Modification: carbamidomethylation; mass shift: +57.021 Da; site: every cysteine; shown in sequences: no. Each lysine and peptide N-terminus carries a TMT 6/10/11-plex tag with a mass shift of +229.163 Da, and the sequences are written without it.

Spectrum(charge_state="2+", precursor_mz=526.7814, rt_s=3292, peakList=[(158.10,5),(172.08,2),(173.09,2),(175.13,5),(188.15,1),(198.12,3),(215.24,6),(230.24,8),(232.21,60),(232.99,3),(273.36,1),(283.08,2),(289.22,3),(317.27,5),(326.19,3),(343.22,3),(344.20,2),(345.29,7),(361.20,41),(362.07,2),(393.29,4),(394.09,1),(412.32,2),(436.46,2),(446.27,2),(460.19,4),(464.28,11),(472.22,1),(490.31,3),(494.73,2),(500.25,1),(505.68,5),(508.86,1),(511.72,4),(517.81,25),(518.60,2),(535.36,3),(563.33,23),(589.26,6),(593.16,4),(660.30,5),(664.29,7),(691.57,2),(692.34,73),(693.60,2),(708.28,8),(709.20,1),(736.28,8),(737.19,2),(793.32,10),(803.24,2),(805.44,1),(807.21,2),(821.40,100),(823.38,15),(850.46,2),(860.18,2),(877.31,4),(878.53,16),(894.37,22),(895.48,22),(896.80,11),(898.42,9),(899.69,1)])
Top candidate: SFVEEGR
Confidence in the match: 0.99
Monoisotopic mass: 1051.5501 Da | Mass error: -1.8 ppm | Cleavages seen: 6 of 6 | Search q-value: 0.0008 | Taxon: Paratrimastix pyriformis
What each peak is: 821.40 -> b5, 692.34 -> b4, 232.21 -> y2, 361.20 -> y3, 517.81 -> precursor-H2O 2+, 563.33 -> b3, 878.53 -> b6, 464.28 -> b2, 736.28 -> y6, 589.26 -> y5, 158.10 -> y1-NH3, 175.13 -> y1, 317.27 -> b1, 343.22 -> y3-H2O, 490.31 -> y4, 289.22 -> a1, 535.36 -> a3, 362.07 -> y3 isotope, 737.19 -> y6 isotope

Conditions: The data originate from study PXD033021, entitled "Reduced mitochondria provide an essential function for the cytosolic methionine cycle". Sample origin: Paratrimastix pyriformis. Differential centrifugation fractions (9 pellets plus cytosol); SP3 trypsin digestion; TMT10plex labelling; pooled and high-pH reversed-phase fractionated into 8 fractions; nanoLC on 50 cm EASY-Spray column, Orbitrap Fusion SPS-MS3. Experimental condition: material: cells; tmt channels: differential centrifugation subcellular fractions (LOPIT). Peptides were generated by digestion with trypsin. Note that the data were acquired on Orbitrap Fusion with CID fragmentation. Fragment m/z values are accurate only to about 0.5.